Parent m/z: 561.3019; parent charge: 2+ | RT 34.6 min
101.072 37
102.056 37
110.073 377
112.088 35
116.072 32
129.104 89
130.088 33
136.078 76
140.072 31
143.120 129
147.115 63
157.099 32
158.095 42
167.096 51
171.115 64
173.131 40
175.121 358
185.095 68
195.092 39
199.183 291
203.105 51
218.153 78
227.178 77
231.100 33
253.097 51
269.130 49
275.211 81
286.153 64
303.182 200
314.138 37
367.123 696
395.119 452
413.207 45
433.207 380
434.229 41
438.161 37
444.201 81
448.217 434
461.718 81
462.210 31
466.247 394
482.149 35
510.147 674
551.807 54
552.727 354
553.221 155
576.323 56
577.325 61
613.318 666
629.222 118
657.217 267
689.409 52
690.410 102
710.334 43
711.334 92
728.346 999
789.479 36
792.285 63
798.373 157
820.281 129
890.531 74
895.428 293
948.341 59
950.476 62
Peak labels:
102.056: Imm-E
129.104: y1-H2O
130.088: y1-NH3
136.078: Imm-Y
147.115: y1
199.183: a2
218.153: y2
227.178: b2
434.229: y4
448.217: y8 2+
711.334: y6
798.373: y7
895.428: y8
Peptide call: LLPSNYSEAK - firm, 99%
Molecular formula: C50H80N12O17
Theoretical neutral mass: 1120.5764 Da
Matched intensity: 18%
Backbone bonds with an ion: 6 of 9
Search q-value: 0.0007
Order not fixed by the main ion series: N5-Y6, S7-E8

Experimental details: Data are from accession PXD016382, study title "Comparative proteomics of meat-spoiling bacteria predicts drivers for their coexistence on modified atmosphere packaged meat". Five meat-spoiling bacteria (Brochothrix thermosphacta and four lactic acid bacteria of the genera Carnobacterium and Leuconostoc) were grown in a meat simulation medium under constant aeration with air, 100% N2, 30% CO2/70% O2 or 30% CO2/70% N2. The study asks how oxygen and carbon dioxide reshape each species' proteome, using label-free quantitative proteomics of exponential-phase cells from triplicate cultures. Digested with trypsin. How were the spectra acquired? On Q Exactive HF-X, using HCD.